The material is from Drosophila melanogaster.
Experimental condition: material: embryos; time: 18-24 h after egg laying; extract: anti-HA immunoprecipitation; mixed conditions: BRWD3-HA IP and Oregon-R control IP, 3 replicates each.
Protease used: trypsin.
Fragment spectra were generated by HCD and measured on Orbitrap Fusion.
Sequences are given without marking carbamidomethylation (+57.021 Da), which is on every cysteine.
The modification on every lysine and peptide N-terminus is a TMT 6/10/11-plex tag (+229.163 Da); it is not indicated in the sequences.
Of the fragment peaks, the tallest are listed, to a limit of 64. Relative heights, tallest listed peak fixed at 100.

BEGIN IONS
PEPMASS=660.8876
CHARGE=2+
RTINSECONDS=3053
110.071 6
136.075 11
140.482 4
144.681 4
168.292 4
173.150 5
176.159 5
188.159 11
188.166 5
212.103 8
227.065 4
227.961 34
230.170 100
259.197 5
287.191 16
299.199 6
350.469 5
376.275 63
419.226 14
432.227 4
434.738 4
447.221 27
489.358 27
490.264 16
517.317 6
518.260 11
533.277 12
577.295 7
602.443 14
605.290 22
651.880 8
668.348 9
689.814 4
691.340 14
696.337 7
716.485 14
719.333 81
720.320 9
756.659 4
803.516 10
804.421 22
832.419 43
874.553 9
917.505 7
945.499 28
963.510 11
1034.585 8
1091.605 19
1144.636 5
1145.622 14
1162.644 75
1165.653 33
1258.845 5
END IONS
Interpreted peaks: 230.170 is intact tag; 259.197 is a1; 287.191 is b1; 376.275 is y1; 419.226 is a2; 447.221 is b2; 489.358 is y2; 490.264 is a3; 518.260 is b3; 577.295 is a4; 602.443 is y3; 605.290 is b4; 651.880 is prec-H2O^2+; 691.340 is a5; 716.485 is y4; 719.333 is b5; 803.516 is y5; 804.421 is a6; 832.419 is b6; 874.553 is y6; 917.505 is a7; 945.499 is b7; 1034.585 is y7
Top hit: GCASNILK
Confidence: very high, 99%
Modified residues: only the fixed ones | Chemical formula: C51[13C]8H103N13[15N]2O16S | Intensity explained: 63% | Cleavages seen: 7 of 7 | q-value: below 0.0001 | Neutral mass: 1319.761 Da | Residues the ladder does not order: none